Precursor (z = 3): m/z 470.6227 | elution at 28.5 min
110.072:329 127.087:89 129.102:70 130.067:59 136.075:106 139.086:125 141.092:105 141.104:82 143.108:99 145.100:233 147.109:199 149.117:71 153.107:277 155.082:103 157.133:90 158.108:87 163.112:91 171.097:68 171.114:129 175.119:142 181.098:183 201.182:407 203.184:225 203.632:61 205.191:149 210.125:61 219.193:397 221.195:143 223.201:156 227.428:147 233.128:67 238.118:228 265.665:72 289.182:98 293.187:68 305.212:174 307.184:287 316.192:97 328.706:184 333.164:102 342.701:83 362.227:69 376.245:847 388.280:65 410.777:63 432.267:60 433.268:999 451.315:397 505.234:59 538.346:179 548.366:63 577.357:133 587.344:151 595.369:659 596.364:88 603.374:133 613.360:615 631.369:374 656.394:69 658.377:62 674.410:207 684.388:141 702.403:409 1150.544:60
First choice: (+304.21)-AGPTALGSK(+304.21) 99%
Mods: an iTRAQ 8-plex tag on the N-terminus and an iTRAQ 8-plex tag on K9
Calculated monoisotopic mass: 1408.8499 Da
Error: -2.6 ppm
Share of listed intensity explained: 47%
Backbone bonds with an ion: 7 of 8
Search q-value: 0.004
Interpreted peaks:
mz,ion
127.087,internal-GP-CO
155.082,internal-GP
289.182,y_3-H2O++
305.212,tag ion
376.245,b_1+
433.268,b_2+
451.315,y_1+
538.346,y_2+
577.357,y_3-H2O+
595.369,y_3+
603.374,a_4+
613.360,b_4-H2O+
631.369,b_4+
674.410,a_5+
684.388,b_5-H2O+
702.403,b_5+

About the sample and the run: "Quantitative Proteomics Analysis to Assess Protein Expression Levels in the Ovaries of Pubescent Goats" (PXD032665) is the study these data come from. Taxonomy: Capra hircus. Sample conditions: strain: Anhui white goat; material: ovary; itraq mix: prepubertal and pubertal ovaries. enzyme=trypsin. Measurements were performed with Q Exactive HF as the instrument.